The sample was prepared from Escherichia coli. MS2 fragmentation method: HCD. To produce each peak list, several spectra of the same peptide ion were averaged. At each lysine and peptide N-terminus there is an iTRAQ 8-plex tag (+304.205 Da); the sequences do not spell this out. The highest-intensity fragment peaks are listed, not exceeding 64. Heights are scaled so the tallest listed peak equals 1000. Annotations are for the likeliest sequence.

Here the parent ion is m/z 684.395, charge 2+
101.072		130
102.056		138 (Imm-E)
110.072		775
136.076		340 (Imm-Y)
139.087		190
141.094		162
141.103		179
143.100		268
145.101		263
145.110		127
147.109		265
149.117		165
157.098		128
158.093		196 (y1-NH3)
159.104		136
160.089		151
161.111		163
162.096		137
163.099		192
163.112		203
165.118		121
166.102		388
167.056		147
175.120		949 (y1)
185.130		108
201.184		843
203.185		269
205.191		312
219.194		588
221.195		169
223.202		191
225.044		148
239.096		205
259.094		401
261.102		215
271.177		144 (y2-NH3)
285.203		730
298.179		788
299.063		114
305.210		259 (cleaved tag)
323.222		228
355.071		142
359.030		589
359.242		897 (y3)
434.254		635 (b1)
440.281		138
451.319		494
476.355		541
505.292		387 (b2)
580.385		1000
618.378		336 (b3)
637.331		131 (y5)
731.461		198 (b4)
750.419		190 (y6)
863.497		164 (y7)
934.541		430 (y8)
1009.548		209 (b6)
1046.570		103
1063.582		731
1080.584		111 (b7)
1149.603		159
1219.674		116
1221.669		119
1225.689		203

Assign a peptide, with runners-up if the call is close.
1. EAILYDALR	almost certain, 99%

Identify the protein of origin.
HTH-type transcriptional regulator YjdC (yjdC, P0ACU7), residues 46 to 54.

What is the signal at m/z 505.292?
At m/z 505.292 the ion is b2, which denotes the first 2 residues (EA), charge 1+.